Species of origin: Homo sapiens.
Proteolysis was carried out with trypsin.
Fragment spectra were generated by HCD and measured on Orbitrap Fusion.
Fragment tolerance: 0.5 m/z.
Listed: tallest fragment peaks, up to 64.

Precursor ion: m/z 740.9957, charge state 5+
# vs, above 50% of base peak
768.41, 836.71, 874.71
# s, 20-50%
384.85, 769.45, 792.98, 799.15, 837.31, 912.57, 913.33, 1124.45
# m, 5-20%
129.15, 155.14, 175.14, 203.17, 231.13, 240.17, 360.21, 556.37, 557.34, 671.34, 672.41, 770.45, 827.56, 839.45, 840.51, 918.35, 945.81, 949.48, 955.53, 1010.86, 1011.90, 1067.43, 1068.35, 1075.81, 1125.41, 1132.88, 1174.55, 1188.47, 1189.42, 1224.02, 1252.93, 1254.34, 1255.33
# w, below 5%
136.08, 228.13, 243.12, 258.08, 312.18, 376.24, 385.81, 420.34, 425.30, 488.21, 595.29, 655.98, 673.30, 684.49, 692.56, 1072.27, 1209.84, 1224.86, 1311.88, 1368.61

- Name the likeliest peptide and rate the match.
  {"VMEKPSPLLVGREFVRQYYTLLNQAPDMLHR": "99%"}

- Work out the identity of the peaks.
  m/z 136.08: imm Y
m/z 175.14: y1
m/z 203.17: a2
m/z 231.13: b2
m/z 312.18: y2
m/z 360.21: b3
m/z 384.85: y6²⁺
m/z 420.34: y7²⁺
m/z 425.30: y3
m/z 488.21: b4
m/z 556.37: y4
m/z 671.34: y5
m/z 672.41: b6
m/z 673.30: b6 13C
m/z 768.41: y6
m/z 799.15: y19³⁺ or b20³⁺
m/z 836.71: b21³⁺
m/z 839.45: y7
m/z 840.51: y7 13C
m/z 912.57: b23³⁺
m/z 949.48: y8-H2O
m/z 1010.86: y25³⁺ or b26³⁺
m/z 1132.88: y18²⁺
m/z 1254.34: b21²⁺

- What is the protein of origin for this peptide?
  Ras GTPase-activating protein-binding protein 1 (G3BP1, Q13283), residues 2 to 32.

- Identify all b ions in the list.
  b2, b3, b4, b6, b21 and b23.